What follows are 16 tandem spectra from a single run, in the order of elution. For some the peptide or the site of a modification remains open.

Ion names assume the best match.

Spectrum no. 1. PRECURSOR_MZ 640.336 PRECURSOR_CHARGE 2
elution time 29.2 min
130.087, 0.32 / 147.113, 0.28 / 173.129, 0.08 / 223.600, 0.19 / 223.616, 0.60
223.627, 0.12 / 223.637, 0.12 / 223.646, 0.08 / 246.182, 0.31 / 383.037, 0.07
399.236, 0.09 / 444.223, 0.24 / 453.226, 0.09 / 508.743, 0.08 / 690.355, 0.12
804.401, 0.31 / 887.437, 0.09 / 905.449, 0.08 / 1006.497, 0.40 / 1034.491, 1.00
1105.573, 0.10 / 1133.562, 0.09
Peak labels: y1 +K 147.113; y2 +V 246.182; b3 +RIE 399.236; b5 +QY 690.355; b6 +N 804.401; b7 +T 905.449; b7^2+ 453.226; b8 +E 1034.491; b9 +V 1133.562; y1-NH3 130.087; b7-H2O 887.437; b7-H2O^2+ 444.223; b8-H2O^2+ 508.743; a8 1006.497; a9 1105.573
Hits:
- RIEQYNTEVK (99%)

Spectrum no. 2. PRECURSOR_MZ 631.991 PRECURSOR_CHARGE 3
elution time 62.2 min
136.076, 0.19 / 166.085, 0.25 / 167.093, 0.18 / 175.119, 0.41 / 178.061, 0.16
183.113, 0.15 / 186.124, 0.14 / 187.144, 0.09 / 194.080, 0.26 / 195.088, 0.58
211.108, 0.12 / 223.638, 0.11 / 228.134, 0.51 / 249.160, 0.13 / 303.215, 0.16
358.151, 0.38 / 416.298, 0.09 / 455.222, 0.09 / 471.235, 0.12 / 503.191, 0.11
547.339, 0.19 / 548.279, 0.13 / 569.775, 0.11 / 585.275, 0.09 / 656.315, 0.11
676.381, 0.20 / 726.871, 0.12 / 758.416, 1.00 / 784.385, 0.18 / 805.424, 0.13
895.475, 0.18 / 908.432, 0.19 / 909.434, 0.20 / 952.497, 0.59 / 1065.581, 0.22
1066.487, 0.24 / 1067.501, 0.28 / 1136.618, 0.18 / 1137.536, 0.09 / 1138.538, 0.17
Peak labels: y1 +R 175.119; y6 548.279; y8 +PL 758.416; y9 +H 895.475; y10 +G 952.497; y11 +I 1065.581; y12 +A 1136.618; y16^2+ 726.871; y17^2+ +N[Deamidated] 784.385; b2 +IN 228.134; b2-NH3 211.108; int(GH-CO) 167.093; int(GH) 195.088
Hits:
- INVN[Deamidated]GGAMAIGHPLGSTGAR (90%)

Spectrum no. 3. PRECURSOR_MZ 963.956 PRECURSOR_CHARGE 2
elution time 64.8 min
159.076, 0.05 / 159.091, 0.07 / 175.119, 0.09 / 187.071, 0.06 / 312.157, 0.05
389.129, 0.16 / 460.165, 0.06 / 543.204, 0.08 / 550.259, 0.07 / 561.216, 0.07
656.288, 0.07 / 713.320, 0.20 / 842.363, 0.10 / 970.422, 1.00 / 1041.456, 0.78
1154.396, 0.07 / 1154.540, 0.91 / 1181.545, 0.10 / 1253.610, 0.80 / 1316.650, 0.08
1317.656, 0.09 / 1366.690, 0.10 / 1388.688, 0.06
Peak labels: y1 +R 175.119; y6 550.259; y7 +Y 713.320; y8 +E 842.363; y10 +GA 970.422; y11 +A 1041.456; y12 +L 1154.540; y13 +V 1253.610; y14 +I 1366.690; b2 +AS 159.076; b5 +GQ[Deamidated]D 460.165; b6 +T 561.216; b6-H2O 543.204; b7-H2O 656.288; int(GQ[Deamidated]) 187.071; int(SGQ[Deamidated]D) 389.129
Hits:
- ASGQ[Deamidated]DTIVLAGAEYGSGSSR (90%)

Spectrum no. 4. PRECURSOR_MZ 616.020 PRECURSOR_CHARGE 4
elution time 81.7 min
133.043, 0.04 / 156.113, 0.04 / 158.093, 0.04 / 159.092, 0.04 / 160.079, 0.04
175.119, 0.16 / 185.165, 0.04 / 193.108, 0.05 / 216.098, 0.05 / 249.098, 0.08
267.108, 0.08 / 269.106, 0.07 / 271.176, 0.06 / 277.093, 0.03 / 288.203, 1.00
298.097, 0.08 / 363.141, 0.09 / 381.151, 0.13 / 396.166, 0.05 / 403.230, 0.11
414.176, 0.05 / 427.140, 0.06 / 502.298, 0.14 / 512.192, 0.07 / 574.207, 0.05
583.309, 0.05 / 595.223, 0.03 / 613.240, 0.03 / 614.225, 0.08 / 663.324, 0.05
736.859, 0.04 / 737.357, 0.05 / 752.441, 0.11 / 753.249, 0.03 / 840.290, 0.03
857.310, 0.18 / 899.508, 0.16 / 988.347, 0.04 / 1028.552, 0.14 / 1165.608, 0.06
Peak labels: y1 +R 175.119; y2 +L 288.203; y3 +D 403.230; y4 +V 502.298; y6 +HL 752.441; y7 +F 899.508; y8 +E 1028.552; y9 +H 1165.608; y9^2+ 583.309; y10^2+ +C[Carbamidomethyl] 663.324; y11^2+ +F 736.859; b3 +NEH 381.151; b4 +M 512.192; b5 +T 613.240; b7 +ED 857.310; b8 +M 988.347; y1-NH3 158.093; y2-NH3 271.176; b3-H2O 363.141; b5-H2O 595.223; b7-NH3 840.290; a2 216.098; int(EH-H2O) 249.098; int(EH) 267.108; int(HM) 269.106; int(C[Carbamidomethyl]H) 298.097; int(HEF-H2O) 396.166; int(HEF) 414.176; int(C[Carbamidomethyl]HE) 427.140; int(FC[Carbamidomethyl]HE) 574.207; imm. C(cam) 133.043; y11^2+ M+1 737.357
Hits:
- NEHMTEDMFC[Carbamidomethyl]HEFHLVDLR isolated at M+1 (99%)

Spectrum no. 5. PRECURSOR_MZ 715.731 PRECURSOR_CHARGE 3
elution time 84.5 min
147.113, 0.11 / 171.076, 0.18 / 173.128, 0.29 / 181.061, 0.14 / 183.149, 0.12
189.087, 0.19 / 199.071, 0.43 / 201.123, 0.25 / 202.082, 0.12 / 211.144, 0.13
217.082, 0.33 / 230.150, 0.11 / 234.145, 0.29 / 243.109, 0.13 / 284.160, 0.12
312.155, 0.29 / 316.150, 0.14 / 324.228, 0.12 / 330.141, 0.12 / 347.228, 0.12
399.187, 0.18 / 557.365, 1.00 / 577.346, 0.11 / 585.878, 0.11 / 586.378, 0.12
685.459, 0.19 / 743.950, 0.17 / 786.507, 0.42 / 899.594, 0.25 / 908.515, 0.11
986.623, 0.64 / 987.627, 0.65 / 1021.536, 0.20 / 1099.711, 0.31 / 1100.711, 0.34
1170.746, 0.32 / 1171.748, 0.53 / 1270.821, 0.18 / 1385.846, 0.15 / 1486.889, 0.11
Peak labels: y1 +K 147.113; y2 +S 234.145; y3 +L 347.228; y5 +PL 557.365; y6 +K 685.459; y7 +T 786.507; y8 +I 899.594; y9 +S 986.623; y10 +L 1099.711; y11 +A 1170.746; y11^2+ 585.878; b2 +ES 217.082; b2-H2O 199.071; b3-H2O 312.155; b4-H2O 399.187; a2 189.087; int(SI-CO) 173.128; int(PL-CO) 183.149; int(SI) 201.123; int(SN) 202.082; int(PL) 211.144; int(TK) 230.150; int(NQ) 243.109; int(TDV) 316.150; int(PLL) 324.228; int(SNQ) 330.141; y11^2+ M+1 586.378; y9 M+1 987.627; y10 M+1 1100.711; y11 M+1 1171.748
Hits:
- ESISNQTDVALSITKPLLSK isolated at M+1 (85%)
- ESISN[Deamidated]QTDVALSITKPLLSK (10%)
Either deamidation, or the instrument picked a heavier isotope.

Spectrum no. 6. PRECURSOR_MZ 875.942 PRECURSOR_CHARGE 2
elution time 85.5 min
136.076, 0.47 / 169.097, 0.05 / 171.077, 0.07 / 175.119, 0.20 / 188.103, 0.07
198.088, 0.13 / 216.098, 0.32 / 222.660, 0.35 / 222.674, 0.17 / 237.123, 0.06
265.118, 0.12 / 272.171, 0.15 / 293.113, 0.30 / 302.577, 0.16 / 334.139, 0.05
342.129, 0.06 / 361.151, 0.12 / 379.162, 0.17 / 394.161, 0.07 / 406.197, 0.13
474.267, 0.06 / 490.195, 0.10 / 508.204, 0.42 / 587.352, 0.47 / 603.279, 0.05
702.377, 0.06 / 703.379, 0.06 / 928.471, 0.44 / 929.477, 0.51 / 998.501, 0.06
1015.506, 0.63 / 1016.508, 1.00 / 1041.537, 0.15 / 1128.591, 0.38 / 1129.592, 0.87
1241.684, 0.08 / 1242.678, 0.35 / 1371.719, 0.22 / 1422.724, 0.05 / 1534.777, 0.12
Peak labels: y1 +R 175.119; y4 +GLE 474.267; y5 +I 587.352; y6 +D 702.377; y8 +PE 928.471; y9 +S 1015.506; y10 +I 1128.591; y11 +I 1241.684; b2 +NT 216.098; b3 +Y 379.162; b4 +E 508.204; b2-H2O 198.088; b3-H2O 361.151; b4-H2O 490.195; b5-H2O 603.279; a2 188.103; int(TY-CO) 237.123; int(TY) 265.118; int(YE) 293.113; int(PED) 342.129; int(TYE) 394.161; int(YEI) 406.197; imm. Y 136.076; y6 M+1 703.379; y8 M+1 929.477; y9 M+1 1016.508; y10 M+1 1129.592; y11 M+1 1242.678
Hits:
- NTYEIISPEDIGLER isolated at M+2 (99%)

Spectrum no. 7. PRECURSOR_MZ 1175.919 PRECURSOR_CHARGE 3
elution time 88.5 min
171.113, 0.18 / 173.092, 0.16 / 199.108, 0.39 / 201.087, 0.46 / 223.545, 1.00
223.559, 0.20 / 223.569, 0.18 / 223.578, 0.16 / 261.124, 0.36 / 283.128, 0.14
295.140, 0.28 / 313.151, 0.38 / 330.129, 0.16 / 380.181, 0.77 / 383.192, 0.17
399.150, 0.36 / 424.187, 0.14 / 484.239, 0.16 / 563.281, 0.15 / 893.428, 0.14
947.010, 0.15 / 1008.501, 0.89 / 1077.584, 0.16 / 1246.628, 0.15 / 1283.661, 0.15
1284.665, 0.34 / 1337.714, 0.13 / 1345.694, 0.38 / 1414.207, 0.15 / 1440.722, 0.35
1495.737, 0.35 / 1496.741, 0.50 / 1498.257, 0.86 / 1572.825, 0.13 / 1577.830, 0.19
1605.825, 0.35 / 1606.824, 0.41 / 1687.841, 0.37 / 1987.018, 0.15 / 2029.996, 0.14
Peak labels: y10 1008.501; y12 +FK 1283.661; y14 +PD 1495.737; b2 +AE 201.087; b3 +E 330.129; b13 1345.694; b15 +PY 1605.825; b27^2+ 1498.257; y3-H2O 313.151; y9-H2O 893.428; b4-H2O 399.150; b26-H2O^2+ 1440.722; a2 173.092; a15 1577.830; int(PT-CO) 171.113; int(PT) 199.108; int(PY) 261.124; int(PPTS) 383.192; int(YPY) 424.187; int(PTSPT) 484.239; y12 M+1 1284.665; y14 M+1 1496.741; b15 M+1 1606.824
Hits:
- AEESLPAPPRPLSPYPYYPDFKPPTSPTPSQP isolated at M+2 (90%)

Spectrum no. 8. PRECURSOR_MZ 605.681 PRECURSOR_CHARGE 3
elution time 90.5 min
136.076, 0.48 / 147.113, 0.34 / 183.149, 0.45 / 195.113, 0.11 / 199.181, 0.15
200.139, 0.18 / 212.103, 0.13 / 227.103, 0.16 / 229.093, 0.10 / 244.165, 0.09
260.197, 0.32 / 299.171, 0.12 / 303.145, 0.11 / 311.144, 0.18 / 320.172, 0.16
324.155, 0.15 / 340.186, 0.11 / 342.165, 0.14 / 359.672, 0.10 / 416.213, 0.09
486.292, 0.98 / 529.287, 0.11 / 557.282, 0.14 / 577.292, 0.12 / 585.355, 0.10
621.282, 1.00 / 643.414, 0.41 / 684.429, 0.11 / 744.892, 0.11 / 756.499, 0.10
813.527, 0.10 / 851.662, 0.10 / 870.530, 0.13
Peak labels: y1 +K 147.113; y2 +L 260.197; y4 +PE 486.292; y5 +V 585.355; y6 +V 684.429; y8 +SV 870.530; b2 +YR 320.172; b5 +PGM[Oxidation] 621.282; b5^2+ 311.144; b6^2+ +P 359.672; b7^2+ +I 416.213; b2-NH3 303.145; b5-CH4SO 557.282; int(PE) 227.103; int(PEL) 340.186; imm. Y 136.076
Hits:
- YRPGM[Oxidation]PILSVVVPELK isolated at M+1 (90%)
- YRP[Oxidation]GMPILSVVVPELK isolated at M+1 (10%)
The site of the modification is ambiguous.

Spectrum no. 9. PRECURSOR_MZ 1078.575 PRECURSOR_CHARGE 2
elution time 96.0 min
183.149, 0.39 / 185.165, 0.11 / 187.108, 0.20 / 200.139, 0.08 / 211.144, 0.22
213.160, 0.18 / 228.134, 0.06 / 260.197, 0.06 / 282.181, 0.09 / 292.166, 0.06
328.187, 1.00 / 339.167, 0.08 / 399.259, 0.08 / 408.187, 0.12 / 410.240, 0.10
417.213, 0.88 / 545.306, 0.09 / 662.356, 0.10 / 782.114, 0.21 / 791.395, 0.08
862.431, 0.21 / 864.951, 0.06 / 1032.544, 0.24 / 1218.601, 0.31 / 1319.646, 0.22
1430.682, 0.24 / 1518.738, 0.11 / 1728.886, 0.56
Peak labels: y2 +LK 260.197; y5 +C[Carbamidomethyl]EL 662.356; y6 +E 791.395; y7 +A 862.431; y9 +GI 1032.544; y11 +GE 1218.601; y12 +T 1319.646; y14 +AQ 1518.738; y16 +PL 1728.886; y16^2+ 864.951; b2 +IV 213.160; b3 +D 328.187; y13-NH3 1430.682; a2 185.165; int(PL-CO) 183.149; int(PL) 211.144; int(PLA) 282.181; int(PLAQ) 410.240
Hits:
- IVDVPLAQTGEGIAEC[Carbamidomethyl]ELLK isolated at M+1 (99%)

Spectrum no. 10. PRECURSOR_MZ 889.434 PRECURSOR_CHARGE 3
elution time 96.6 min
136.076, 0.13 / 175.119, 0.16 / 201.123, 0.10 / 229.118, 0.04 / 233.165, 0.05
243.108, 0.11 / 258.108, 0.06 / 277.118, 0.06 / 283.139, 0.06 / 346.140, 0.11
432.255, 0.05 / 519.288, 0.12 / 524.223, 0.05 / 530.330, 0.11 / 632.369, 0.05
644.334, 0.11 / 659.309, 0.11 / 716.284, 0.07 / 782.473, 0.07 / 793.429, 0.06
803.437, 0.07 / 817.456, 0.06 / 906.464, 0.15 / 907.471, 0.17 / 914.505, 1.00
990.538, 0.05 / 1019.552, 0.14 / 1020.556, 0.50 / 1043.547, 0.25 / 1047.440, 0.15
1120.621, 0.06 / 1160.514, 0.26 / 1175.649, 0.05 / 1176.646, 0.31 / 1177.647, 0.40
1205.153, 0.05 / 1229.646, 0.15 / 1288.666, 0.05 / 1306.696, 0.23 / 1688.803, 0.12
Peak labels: y1 +R 175.119; y4 +SIG 432.255; y5 +S 519.288; y6 +L 632.369; y8 +GQ 817.456; y9 +P 914.505; y10 +E 1043.547; y12 +SV 1229.646; b6 716.284; b9 +PSF 1047.440; b9^2+ 524.223; b10 +L 1160.514; int(LS) 201.123; int(VE) 229.118; int(FE) 277.118; int(PGQ) 283.139
Hits:
- EDERDAPSFLFESVEPGQLSSIGR isolated at M+1 (90%)

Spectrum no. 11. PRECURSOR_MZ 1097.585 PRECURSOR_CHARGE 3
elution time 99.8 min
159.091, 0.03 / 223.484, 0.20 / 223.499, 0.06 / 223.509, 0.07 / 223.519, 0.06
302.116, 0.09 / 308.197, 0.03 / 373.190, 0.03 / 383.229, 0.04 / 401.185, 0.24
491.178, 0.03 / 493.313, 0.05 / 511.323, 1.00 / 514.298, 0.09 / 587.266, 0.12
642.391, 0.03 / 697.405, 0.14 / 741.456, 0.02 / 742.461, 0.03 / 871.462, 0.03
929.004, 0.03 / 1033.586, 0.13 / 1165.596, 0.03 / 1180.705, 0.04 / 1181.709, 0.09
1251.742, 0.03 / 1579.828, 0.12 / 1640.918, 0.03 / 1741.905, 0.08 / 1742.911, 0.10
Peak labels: y4 514.298; y5 +K 642.391; y6 +V 741.456; y10 1180.705; y11 +A 1251.742; y15 1741.905; y15^2+ 871.462; y29^2+ 1579.828; imm. W 159.091; y6 M+1 742.461; y10 M+1 1181.709; y15 M+1 1742.911
Hits:
- EGAPTAVSHGLWLNIPDYDAPTQLVKPLER isolated at M+3 (60%)

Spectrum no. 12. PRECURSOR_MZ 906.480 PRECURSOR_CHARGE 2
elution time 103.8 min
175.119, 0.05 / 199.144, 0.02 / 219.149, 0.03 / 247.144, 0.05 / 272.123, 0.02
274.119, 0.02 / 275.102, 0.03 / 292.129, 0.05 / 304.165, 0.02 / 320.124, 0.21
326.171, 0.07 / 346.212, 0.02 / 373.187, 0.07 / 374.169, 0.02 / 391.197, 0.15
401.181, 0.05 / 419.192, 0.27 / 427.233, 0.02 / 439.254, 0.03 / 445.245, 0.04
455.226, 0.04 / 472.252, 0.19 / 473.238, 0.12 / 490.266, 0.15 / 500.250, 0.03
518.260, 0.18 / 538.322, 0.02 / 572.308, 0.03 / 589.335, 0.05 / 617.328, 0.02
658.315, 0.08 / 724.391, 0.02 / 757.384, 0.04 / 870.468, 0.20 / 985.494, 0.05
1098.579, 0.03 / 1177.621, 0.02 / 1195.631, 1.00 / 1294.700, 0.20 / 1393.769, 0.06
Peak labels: y1 +R 175.119; y2 +E 304.165; y4 +PA 472.252; y6 +GE 658.315; y7 +V 757.384; y8 +L 870.468; y9 +D 985.494; y10 +L 1098.579; y11 +P 1195.631; y12 +V 1294.700; y13 +V 1393.769; y4-NH3 455.226; y11-H2O 1177.621; int(VV) 199.144; int(FV-CO) 219.149; int(FV) 247.144; int(PLD) 326.171; int(FVV) 346.212; int(PLDL) 439.254; int(PLDLV) 538.322
Hits:
- DRFVVPLDLVGEPAER (90%)

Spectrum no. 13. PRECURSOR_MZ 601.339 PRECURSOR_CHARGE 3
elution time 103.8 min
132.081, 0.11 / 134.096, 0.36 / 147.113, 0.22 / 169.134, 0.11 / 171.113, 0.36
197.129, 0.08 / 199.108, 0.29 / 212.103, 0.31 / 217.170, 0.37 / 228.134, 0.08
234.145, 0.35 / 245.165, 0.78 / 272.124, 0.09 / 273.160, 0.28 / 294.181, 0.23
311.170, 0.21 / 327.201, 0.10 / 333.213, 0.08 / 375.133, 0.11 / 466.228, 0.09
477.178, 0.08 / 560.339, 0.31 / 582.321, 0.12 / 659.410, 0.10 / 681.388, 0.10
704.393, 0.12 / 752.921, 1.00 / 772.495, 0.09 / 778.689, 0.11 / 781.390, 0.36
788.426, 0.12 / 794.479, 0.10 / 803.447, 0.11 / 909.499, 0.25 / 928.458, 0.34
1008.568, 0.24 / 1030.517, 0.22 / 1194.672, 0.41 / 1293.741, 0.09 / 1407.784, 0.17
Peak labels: y1 +K 147.113; y2 +S 234.145; y3 +V 333.213; y5 +VQ 560.339; y6 +V 659.410; y7 +L 772.495; y8 +D[Cation:Na] 909.499; y9 +V 1008.568; y11 +SV 1194.672; y12 +V 1293.741; y13 +N 1407.784; y13^2+ 704.393; y14^2+ +P 752.921; y15^2+ +T 803.447; b2 +VP 197.129; b10 1030.517; a2 169.134; int(PT-CO) 171.113; int(PT) 199.108; int(PN) 212.103; int(VQ) 228.134; int(PNV) 311.170; int(VVQ) 327.201
Hits:
- VPTPNVSVVDLVVQVSK plus a sodium ion in place of a proton (+21.982 Da), site not determined (90%)

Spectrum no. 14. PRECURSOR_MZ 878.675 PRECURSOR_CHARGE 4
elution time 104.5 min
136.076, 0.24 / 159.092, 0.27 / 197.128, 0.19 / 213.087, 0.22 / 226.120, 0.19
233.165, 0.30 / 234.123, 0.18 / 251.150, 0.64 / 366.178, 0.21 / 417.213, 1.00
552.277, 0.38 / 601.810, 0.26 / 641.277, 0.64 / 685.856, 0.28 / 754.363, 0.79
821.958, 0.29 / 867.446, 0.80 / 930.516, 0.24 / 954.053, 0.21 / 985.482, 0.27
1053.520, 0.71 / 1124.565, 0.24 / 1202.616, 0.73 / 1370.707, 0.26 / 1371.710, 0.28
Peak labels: y5 641.277; y6 +L 754.363; y7 +I 867.446; y8 +W 1053.520; y9 +A 1124.565; b2 +IH 251.150; b3 +D 366.178; b10^2+ 552.277; b11 +V 1202.616; b11^2+ 601.810; b13 +PA 1370.707; b13^2+ 685.856; int(VP) 197.128; int(PD) 213.087; int(PQ) 226.120; imm. Y 136.076; imm. W 159.092; b13 M+1 1371.710
Hits:
- IHDLIGTHTDVPAPDMGTGPQTMAWILDEYSK isolated at M+2 (90%)

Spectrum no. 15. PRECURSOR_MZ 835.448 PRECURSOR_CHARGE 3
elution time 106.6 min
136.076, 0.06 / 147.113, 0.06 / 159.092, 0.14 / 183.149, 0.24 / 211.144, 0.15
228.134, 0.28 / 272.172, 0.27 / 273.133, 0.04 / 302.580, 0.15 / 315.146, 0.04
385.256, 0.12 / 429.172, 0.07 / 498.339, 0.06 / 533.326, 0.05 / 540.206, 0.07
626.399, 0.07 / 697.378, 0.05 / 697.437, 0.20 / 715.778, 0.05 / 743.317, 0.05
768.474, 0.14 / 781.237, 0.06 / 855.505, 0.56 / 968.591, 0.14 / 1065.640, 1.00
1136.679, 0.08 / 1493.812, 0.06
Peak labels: y2 +PR 272.172; y3 +L 385.256; y4 +I 498.339; y5 +Q 626.399; y6 +A 697.437; y7 +A 768.474; y8 +S 855.505; y9 +L 968.591; y10 +P 1065.640; y10^2+ 533.326; y11 +A 1136.679; y15 1493.812; b2 +LN 228.134; int(PL-CO) 183.149; int(PL) 211.144; int(WQ) 315.146; imm. W 159.092
Hits:
- LNVADAIWQN[Deamidated]GANAPLSAAQILPR (75%)
- LNVADAIWQNGAN[Deamidated]APLSAAQILPR (15%)

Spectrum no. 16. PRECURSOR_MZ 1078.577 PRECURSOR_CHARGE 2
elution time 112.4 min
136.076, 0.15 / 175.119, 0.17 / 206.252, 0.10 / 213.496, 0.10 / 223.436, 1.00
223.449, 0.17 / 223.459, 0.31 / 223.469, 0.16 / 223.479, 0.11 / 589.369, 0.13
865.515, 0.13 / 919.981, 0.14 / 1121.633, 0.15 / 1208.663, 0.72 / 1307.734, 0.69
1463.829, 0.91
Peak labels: y1 +R 175.119; y5 589.369; y7 +LY 865.515; y9 +QQ 1121.633; y10 +S 1208.663; y11 +V 1307.734; y13 +GV 1463.829; imm. Y 136.076
Hits:
- VSYGN[Deamidated]GIGVVSQQLYTVLTR isolated at M+1 (90%)

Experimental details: The sample was sourced from Cajanus cajan. Experimental condition: material: leaf. Proteins were subjected to digestion with trypsin. Run on Q Exactive HF.